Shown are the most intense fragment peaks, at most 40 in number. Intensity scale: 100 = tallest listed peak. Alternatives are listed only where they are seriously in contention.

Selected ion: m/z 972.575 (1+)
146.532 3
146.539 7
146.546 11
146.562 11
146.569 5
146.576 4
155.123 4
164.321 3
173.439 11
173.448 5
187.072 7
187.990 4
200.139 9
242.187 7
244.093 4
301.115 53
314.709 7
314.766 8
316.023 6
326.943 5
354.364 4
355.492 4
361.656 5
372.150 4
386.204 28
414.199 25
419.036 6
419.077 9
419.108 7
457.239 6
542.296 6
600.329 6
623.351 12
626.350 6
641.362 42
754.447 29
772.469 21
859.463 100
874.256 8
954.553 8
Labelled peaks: b2 187.072, b3 301.115, a4 386.204, b4 414.199, b5 542.296, b6-H2O 623.351, b6 641.362, b7 754.447
Best hit: GENLKVLTV
Confidence in the match: 0.99
Modified residues: none
Molecular formula: C43H77N11O14
Cleavages seen: 6 of 8
Protein match: S1 RNA-binding domain-containing protein 1 (SRBD1, Q8N5C6)
Protein positions: 442-450
Taxon: Homo sapiens

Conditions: Sample origin: Homo sapiens. Sample preparation did not include digestion with a protease. Acquisition was done on Orbitrap Fusion.